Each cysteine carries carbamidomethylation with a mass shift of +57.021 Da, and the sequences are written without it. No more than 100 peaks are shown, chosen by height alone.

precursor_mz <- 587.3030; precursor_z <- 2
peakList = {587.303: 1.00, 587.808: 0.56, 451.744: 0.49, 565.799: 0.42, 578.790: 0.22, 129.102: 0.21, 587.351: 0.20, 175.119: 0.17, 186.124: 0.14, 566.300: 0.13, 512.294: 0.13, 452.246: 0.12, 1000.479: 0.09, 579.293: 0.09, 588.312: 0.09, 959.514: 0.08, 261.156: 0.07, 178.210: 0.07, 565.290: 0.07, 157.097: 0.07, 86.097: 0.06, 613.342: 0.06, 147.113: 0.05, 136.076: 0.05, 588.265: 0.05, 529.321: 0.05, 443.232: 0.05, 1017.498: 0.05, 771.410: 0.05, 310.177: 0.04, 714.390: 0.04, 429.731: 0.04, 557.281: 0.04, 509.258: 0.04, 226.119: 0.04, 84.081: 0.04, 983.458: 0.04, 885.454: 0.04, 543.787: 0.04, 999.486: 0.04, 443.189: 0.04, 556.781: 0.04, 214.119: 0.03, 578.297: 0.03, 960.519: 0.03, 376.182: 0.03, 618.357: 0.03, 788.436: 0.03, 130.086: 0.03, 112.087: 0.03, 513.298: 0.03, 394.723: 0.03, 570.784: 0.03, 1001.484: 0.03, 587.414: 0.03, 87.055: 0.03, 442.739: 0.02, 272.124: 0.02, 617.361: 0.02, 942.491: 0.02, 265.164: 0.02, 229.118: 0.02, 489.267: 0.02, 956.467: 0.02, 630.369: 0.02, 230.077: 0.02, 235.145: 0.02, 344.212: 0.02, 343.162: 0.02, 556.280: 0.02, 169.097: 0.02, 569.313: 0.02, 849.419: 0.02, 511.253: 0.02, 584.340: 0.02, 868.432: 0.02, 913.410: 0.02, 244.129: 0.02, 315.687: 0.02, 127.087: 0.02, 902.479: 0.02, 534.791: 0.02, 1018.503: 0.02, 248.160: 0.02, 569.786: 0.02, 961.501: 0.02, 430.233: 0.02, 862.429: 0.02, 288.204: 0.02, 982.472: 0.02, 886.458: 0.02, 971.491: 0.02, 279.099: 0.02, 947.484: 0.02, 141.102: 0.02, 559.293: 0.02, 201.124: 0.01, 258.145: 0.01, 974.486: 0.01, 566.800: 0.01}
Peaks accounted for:
84.081 immonium K-NH3
86.097 immonium L/I
87.055 a1
129.102 y1-H2O
130.086 y1-NH3
147.113 y1
186.124 a2
214.119 b2
244.129 y2-NH3
261.156 y2
376.182 y3
443.189 b4
489.267 y4
617.361 y5
618.357 y5 isotope
942.491 y8-NH3
959.514 y8
960.519 y8 isotope
Putative peptide: NVDNIKIDNK with an M+1 precursor (probable); or N[Deamidated]VDNIKIDNK (outside chance)
The 1 Da shift has two readings: isotope or deamidation.
Molecular formula: C49H85N15O18
Calculated mass: 1171.6197 Da
Matched intensity: 15%
Measured neutral mass: 1172.591 Da (M+1 peak)
Order taken from the database: N1-V2, D3-N4

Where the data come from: Biological source: Borreliella burgdorferi. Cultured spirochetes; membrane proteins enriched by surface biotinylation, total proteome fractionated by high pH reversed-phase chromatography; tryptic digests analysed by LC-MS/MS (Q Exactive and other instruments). The sample: run type: fraction series; strain: B31-5A4; extract: total proteome, high pH reversed-phase fractionation; fraction: fraction 9.